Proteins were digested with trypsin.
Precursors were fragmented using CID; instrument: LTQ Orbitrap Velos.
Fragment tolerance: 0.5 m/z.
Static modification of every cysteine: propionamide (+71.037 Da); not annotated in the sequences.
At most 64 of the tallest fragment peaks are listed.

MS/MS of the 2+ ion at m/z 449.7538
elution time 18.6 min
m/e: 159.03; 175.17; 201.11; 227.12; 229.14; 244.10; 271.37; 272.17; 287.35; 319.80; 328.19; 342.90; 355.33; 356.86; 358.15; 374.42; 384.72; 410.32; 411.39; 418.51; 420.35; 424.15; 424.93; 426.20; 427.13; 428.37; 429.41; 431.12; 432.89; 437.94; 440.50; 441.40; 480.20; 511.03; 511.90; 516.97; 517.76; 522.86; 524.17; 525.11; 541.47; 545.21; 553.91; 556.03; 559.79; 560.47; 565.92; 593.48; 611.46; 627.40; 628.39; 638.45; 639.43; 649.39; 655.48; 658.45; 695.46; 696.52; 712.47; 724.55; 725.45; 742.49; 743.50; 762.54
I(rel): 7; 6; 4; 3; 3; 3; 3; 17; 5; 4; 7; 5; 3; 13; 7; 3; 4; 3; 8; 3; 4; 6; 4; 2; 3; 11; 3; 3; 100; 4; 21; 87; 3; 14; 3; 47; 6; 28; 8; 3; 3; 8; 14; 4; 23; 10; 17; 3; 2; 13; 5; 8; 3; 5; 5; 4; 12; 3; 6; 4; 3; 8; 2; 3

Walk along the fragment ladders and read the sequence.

The precursor has m/z 449.7538 and charge 2+, which gives a neutral mass of 897.493 Da.

y ions: C-terminus first, starting mass water plus a proton (19.018):
y1 175.17: +156.15 = R
y2 272.17: +97.00 = P
y3 428.37: +156.20 = R
y4 541.47: +113.10 = L/I
y5 655.48: +114.01 = N
y6 712.47: +56.99 = G
Delta mass, final y ion to intact peptide (MH+): 186.03 = W

Beginning at a proton (1.007), read the b ions from the N-terminus:
b2 244.10: +243.09 = tentatively D + K/Q, or E + N, or G + W, or R + S, order unknown
b3 358.15: +114.05 = N
b5 627.40: +269.25 = tentatively L/I + R, order unknown
b6 724.55: +97.15 = P
Remainder from the last b ion to MH+ minus water: 155.94 = R

matched_peptide = WGNIRPR; calculated_mass = 897.493 Da. These steps cannot tell L from I.

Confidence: confident, 98%
Peak annotations: 175.17 y(1) | 272.17 y(2) | 428.37 y(3) | 541.47 y(4) | 655.48 y(5) | 712.47 y(6) | 356.86 y(6)++ | 244.10 b(2) | 358.15 b(3) | 627.40 b(5) | 724.55 b(6) | 410.32 y(3)-H2O | 638.45 y(5)-NH3 | 695.46 y(6)-NH3 | 429.41 y(3) iso1 | 628.39 b(5) iso1 | 639.43 y(5)-NH3 iso1